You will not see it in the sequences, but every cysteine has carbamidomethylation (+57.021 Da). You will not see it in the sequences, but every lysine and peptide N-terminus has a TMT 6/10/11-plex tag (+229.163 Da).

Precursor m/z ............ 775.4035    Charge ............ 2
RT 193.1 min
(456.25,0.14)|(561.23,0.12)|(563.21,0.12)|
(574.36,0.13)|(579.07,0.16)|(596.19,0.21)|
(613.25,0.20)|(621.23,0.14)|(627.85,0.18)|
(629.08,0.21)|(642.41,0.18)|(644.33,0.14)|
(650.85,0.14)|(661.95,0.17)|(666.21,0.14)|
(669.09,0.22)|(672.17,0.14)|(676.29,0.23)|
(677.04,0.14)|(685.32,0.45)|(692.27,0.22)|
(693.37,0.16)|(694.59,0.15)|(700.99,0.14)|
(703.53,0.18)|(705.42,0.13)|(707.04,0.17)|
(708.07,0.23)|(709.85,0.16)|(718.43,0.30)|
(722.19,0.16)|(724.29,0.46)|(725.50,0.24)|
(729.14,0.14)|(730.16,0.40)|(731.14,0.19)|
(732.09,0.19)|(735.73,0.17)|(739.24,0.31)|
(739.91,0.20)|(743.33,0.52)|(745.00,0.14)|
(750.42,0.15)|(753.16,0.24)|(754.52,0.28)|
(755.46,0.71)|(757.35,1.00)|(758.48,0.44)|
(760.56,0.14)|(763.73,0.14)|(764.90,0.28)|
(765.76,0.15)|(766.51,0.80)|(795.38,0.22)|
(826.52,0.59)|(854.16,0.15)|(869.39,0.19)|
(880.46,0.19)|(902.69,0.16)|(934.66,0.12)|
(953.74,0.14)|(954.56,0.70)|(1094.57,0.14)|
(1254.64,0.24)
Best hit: LLGEIAQGNENY
Confidence in the match: 99%
Molecular formula: C65[13C]4H109N16[15N]O23 | Theoretical neutral mass: 1548.7987 Da | Bond coverage: 6 of 11
Peak identities:
(456.25,0.14) b(2)|(561.23,0.12) unassigned|(563.21,0.12) unassigned|
(574.36,0.13) unassigned|(579.07,0.16) unassigned|(596.19,0.21) y(5)|
(613.25,0.20) unassigned|(621.23,0.14) unassigned|(627.85,0.18) unassigned|
(629.08,0.21) unassigned|(642.41,0.18) b(4)|(644.33,0.14) unassigned|
(650.85,0.14) unassigned|(661.95,0.17) unassigned|(666.21,0.14) unassigned|
(669.09,0.22) unassigned|(672.17,0.14) unassigned|(676.29,0.23) unassigned|
(677.04,0.14) unassigned|(685.32,0.45) unassigned|(692.27,0.22) unassigned|
(693.37,0.16) unassigned|(694.59,0.15) unassigned|(700.99,0.14) unassigned|
(703.53,0.18) unassigned|(705.42,0.13) unassigned|(707.04,0.17) unassigned|
(708.07,0.23) unassigned|(709.85,0.16) unassigned|(718.43,0.30) unassigned|
(722.19,0.16) unassigned|(724.29,0.46) y(6)|(725.50,0.24) unassigned|
(729.14,0.14) unassigned|(730.16,0.40) unassigned|(731.14,0.19) unassigned|
(732.09,0.19) unassigned|(735.73,0.17) unassigned|(739.24,0.31) unassigned|
(739.91,0.20) unassigned|(743.33,0.52) unassigned|(745.00,0.14) unassigned|
(750.42,0.15) unassigned|(753.16,0.24) unassigned|(754.52,0.28) unassigned|
(755.46,0.71) b(5)|(757.35,1.00) unassigned|(758.48,0.44) unassigned|
(760.56,0.14) unassigned|(763.73,0.14) unassigned|(764.90,0.28) unassigned|
(765.76,0.15) unassigned|(766.51,0.80) prec-H2O(2+)|(795.38,0.22) y(7)|
(826.52,0.59) b(6)|(854.16,0.15) unassigned|(869.39,0.19) unassigned|
(880.46,0.19) unassigned|(902.69,0.16) unassigned|(934.66,0.12) unassigned|
(953.74,0.14) unassigned|(954.56,0.70) b(7)|(1094.57,0.14) y(10)|
(1254.64,0.24) b(10)

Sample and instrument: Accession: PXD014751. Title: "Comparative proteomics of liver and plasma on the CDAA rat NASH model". The sample comes from Rattus norvegicus. Sample conditions: strain: Han Wistar (RjHan:WI); time: 12 weeks on diet; diet: CDAA and CSAA animals mixed in one TMT plex. For digestion, trypsin was used. Recorded with CID fragmentation (instrument: Orbitrap Fusion Lumos). Expect fragment mass errors of up to 0.5 m/z.